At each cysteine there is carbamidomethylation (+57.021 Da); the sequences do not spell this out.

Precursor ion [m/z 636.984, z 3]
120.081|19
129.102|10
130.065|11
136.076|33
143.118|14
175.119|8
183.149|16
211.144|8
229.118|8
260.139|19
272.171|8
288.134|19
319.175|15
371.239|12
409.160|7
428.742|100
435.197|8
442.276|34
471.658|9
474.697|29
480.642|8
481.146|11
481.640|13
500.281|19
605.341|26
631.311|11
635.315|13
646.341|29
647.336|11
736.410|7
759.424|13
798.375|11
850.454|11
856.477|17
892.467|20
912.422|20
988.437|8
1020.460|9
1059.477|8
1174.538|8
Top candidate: RYDLSYNFNVHEVPR
How sure: 0.99
PTMs: none; Chemical formula: C86H125N25O25; Calculated monoisotopic mass: 1907.9278 Da; Taxon: Saccharomyces cerevisiae
Assignments: 175.12 y1+, 272.17 y2+, 371.24 y3+, 500.28 y4+, 319.18 y5++, 736.41 y6+, 850.45 y7+, 435.20 b3+, 635.32 b5+, 798.38 b6+, 912.42 b7+, 1059.48 b8+, 631.31 p-NH3+++, 120.08 immonium F, 136.08 immonium Y

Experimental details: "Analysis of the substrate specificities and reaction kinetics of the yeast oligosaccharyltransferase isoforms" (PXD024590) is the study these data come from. The biological source of the sample is Saccharomyces cerevisiae. Conditions of this sample: strain: BY4742 derivative; material: purified oligosaccharyltransferase complex; genotype: OST3 complex only (ost6 deletion, OST3 overexpression, OST4-1D4 tag); extract: tryptic peptides, EndoH deglycosylated. Cleavage enzyme: trypsin. The peptide ions were fragmented by HCD; the mass spectrometer was Q Exactive.